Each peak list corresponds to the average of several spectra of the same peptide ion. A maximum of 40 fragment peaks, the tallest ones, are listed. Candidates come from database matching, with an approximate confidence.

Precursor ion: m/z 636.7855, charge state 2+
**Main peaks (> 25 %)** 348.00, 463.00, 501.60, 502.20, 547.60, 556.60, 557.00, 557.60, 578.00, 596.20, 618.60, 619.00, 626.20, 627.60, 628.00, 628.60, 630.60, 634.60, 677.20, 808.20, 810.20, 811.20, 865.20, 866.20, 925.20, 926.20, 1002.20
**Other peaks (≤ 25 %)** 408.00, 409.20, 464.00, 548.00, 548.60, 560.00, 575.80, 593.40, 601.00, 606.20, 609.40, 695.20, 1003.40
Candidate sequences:
* AAQHGMVDDGSGK (confidence 99%)
Modified residues: none; Calculated mass: 1271.5564 Da; Share of listed intensity explained: 56%; Backbone bonds with an ion: 7 of 12
Peak assignments:
y9	865.20
p-18(2+)	627.60
y5	463.00
b8	810.20
b9	925.20
y10	1002.20
y10(2+)	501.60
y7	677.20
y4	348.00
y9 iso1	866.20
b6	596.20
y6	578.00
b9 iso1	926.20
y8	808.20
b8 iso1	811.20
b4	408.00
y5 iso1	464.00
y6-18	560.00
b7	695.20

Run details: The sample is from Danio rerio. The peptide ions were fragmented by CID. Low-resolution MS/MS; allow 0.5 m/z on fragment masses.